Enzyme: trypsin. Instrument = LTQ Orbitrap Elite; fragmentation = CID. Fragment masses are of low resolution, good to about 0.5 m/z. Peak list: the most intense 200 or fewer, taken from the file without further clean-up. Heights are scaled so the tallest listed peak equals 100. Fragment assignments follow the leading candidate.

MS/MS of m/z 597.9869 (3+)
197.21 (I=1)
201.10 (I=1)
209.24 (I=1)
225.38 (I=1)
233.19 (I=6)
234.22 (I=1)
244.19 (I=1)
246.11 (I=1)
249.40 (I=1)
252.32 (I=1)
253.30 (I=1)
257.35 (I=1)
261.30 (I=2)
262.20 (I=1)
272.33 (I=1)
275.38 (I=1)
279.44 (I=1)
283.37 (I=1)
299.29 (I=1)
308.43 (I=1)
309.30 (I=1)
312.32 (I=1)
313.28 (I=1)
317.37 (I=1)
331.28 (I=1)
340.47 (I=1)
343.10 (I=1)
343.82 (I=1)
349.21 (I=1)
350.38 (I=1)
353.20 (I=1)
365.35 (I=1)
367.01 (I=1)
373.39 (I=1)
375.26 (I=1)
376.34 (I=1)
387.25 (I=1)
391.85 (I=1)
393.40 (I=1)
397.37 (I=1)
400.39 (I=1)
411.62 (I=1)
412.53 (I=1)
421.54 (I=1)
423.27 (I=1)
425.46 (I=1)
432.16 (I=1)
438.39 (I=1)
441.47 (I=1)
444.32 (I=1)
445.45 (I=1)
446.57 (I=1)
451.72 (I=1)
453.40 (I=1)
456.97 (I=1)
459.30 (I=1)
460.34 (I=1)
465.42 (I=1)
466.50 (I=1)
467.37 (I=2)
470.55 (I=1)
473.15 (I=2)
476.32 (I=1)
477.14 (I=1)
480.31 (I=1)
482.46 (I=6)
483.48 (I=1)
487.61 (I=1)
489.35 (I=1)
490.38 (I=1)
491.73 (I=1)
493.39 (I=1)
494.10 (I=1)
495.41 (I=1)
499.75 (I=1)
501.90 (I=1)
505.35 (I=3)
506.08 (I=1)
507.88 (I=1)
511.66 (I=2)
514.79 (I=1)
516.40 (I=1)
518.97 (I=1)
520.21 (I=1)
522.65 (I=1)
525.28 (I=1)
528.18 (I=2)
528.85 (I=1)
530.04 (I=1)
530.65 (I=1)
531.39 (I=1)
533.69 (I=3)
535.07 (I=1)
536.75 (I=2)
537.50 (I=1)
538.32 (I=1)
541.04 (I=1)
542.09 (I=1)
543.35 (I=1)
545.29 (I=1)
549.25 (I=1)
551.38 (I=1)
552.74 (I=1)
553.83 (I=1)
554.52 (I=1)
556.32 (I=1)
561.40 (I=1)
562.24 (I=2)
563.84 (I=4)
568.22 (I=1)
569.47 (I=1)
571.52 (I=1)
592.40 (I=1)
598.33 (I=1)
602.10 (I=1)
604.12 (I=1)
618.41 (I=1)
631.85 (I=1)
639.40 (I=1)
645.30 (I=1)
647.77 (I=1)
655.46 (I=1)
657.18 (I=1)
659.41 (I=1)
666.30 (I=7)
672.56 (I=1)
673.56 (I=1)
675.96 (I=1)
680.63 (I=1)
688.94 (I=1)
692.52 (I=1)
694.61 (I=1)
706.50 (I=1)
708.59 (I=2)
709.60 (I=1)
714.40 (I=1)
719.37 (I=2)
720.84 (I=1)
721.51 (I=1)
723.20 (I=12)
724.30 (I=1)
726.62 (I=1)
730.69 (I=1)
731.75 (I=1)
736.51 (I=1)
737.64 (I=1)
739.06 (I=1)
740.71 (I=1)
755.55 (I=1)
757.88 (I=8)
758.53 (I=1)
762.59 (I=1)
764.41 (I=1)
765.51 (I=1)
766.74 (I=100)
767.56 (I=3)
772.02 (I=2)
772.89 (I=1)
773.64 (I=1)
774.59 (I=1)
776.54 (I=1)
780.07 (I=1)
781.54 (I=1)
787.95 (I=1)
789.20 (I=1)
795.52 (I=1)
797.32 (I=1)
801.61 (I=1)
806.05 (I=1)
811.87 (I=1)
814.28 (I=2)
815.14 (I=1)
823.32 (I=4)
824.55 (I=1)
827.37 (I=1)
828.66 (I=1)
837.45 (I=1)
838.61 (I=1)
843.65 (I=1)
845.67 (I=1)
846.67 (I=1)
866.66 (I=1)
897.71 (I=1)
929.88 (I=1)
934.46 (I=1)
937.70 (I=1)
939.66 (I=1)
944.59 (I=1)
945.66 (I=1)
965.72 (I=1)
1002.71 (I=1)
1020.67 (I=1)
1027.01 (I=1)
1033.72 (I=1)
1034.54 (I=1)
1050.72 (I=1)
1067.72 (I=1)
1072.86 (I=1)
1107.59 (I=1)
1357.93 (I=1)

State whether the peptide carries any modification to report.
No reportable modification.

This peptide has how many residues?
Residues: 15.

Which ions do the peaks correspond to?
482.46 -> y4 | 473.15 -> y8 2+ | 666.30 -> y11 2+ | 723.20 -> y12 2+ | 766.74 -> y13 2+ | 823.32 -> y14 2+ | 261.30 -> b2 | 814.28 -> y14-H2O 2+ | 233.19 -> a2 | 483.48 -> y4 isotope

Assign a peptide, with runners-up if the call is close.
FLSNEEQVHLIGHLR
Posterior probability: 0.99

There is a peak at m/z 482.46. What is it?
Ion y4 is the peak at m/z 482.46: the last 4 residues (GHLR), charge 1+.